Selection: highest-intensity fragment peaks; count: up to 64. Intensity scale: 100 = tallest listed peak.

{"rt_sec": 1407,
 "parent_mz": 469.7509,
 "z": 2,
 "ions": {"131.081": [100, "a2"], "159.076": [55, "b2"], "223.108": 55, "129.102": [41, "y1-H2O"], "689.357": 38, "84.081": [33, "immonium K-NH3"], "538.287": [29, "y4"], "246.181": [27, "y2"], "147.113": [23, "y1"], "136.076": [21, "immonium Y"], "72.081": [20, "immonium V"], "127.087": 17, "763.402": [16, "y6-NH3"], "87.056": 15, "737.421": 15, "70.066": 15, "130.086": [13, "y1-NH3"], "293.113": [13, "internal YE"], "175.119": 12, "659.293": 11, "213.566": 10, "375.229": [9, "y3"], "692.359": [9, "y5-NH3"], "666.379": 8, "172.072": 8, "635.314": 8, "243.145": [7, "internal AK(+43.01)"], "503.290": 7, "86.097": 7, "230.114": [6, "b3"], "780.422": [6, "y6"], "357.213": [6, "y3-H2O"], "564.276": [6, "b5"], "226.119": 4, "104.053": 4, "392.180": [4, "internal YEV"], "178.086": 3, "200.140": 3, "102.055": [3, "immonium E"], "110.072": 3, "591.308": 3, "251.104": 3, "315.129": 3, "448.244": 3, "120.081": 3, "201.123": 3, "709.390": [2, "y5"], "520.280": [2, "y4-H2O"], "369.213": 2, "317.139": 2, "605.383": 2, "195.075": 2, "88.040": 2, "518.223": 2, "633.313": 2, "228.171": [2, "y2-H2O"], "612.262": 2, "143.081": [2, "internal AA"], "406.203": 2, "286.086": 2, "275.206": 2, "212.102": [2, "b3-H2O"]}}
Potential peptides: {"SAAK(+43.01)YEVK": "high"}
Chemical formula: C41H67N11O14
Monoisotopic mass: 937.4869 Da
Mass error: +0.4 ppm
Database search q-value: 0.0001
Protein's organism: Dreissena polymorpha

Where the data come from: The material is from Dreissena polymorpha. Peptides were generated by digestion with trypsin. Instrument: Q Exactive.